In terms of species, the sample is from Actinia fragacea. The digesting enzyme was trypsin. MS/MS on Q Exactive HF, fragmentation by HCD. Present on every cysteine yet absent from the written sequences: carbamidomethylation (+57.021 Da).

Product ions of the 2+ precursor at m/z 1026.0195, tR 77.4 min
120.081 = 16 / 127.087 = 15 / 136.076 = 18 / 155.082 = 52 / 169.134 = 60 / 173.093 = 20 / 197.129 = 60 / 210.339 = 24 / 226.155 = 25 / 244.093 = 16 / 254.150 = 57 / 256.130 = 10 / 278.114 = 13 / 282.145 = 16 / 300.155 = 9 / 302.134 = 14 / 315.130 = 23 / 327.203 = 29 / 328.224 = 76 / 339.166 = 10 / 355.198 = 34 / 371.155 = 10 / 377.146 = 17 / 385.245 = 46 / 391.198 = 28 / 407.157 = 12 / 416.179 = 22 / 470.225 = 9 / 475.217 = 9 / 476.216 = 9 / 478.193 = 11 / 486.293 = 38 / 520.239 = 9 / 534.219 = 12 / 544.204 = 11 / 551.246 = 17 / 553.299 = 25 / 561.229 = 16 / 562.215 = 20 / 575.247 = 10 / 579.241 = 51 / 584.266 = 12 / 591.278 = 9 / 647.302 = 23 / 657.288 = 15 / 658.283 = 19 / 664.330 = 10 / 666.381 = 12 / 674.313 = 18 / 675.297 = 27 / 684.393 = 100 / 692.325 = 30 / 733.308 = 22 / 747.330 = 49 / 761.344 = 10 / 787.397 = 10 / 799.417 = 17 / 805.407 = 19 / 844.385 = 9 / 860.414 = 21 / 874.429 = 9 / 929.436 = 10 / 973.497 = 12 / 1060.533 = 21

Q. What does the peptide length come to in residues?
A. Number of residues: 19.

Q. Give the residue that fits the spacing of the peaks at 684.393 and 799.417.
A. Spacing 115.024 -> aspartate (D), residue mass 115.027.

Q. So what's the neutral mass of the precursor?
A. From (m/z − 1.00728) × 2 we get 2050.024 Da.

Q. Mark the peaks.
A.
* 120.081 = imm F
* 136.076 = imm Y
* 155.082 = b2-H2O
* 169.134 = int(PV-CO)
* 173.093 = b2
* 197.129 = int(PV)
* 244.093 = int(EN)
* 254.150 = int(GPV)
* 256.130 = int(TGP)
* 278.114 = int(NY)
* 282.145 = int(PTT-H2O)
* 300.155 = int(PTT)
* 302.134 = b3
* 315.130 = int(AEN)
* 328.224 = y3
* 355.198 = int(TGPV)
* 377.146 = int(FND)
* 385.245 = y4
* 391.198 = int(NYI)
* 407.157 = int(ENY)
* 416.179 = b4
* 476.216 = int(VFND)
* 478.193 = int(AENY)
* 486.293 = y5
* 520.239 = int(ENYI)
* 551.246 = a5
* 553.299 = int(PTTGPV)
* 561.229 = b5-H2O
* 562.215 = b5-NH3
* 579.241 = b5
* 664.330 = a6
* 666.381 = y7-H2O
* 674.313 = b6-H2O
* 675.297 = b6-NH3
* 684.393 = y7
* 692.325 = b6
* 787.397 = b7-H2O
* 799.417 = y8
* 805.407 = b7
* 874.429 = b8-H2O
* 973.497 = b9-H2O
* 1060.533 = y10

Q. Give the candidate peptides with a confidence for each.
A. TAENYILSVFNDPTTGPVL
Match probability: 0.99

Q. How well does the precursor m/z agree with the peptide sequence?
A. Theory gives m/z 1026.0202; the error is then -0.7 ppm.

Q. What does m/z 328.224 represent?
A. You are looking at y3 at m/z 328.224, which corresponds to the last 3 residues (PVL), charge 1+.

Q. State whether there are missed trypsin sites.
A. Zero.

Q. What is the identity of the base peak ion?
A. m/z 684.393, ion y7, the last 7 residues (PTTGPVL), charge 1+.